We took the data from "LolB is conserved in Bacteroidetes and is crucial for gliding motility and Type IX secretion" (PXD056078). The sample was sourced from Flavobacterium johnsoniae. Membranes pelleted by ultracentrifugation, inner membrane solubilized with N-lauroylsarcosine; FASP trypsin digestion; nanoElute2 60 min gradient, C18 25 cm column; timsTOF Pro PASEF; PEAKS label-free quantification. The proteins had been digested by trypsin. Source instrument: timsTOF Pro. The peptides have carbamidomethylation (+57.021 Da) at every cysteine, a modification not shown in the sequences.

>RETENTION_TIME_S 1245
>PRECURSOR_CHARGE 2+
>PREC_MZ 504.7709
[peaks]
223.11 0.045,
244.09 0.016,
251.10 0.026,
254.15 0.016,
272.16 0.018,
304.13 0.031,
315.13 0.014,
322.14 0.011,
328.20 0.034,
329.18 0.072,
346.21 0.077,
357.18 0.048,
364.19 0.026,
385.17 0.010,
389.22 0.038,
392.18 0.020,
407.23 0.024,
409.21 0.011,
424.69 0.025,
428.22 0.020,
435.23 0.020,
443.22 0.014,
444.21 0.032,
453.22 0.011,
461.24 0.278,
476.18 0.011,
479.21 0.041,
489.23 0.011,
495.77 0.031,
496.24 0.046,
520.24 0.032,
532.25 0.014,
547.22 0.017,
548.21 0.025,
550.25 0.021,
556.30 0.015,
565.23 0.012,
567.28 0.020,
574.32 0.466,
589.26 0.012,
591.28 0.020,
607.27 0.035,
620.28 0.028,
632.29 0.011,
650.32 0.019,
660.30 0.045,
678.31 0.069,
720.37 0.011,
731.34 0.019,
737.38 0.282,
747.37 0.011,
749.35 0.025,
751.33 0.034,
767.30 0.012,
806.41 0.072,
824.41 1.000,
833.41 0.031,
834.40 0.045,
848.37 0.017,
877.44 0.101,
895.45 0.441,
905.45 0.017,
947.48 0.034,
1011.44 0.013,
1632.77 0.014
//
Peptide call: LASYIDQAK (very high)
Mods: none
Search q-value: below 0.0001
Precursor neutral mass: 1007.527 Da
Peak assignments: {"223.11": "int(SY-CO)", "244.09": "int(DQ)", "251.10": "int(SY)", "254.15": "b3-H2O", "272.16": "b3", "304.13": "int(ASY-H2O)", "315.13": "int(DQA)", "322.14": "int(ASY)", "328.20": "y3-H2O", "329.18": "y3-NH3", "346.21": "y3", "357.18": "int(IDQ)", "364.19": "int(SYI)", "392.18": "int(YID)", "407.23": "a4", "428.22": "int(IDQA)", "435.23": "b4", "443.22": "y4-H2O", "444.21": "y4-NH3", "461.24": "y4", "479.21": "int(SYID)", "495.77": "parent-H2O(2+)", "520.24": "int(YIDQ)", "574.32": "y5", "737.38": "y6", "806.41": "y7-H2O", "824.41": "y7", "877.44": "y8-H2O", "895.45": "y8"}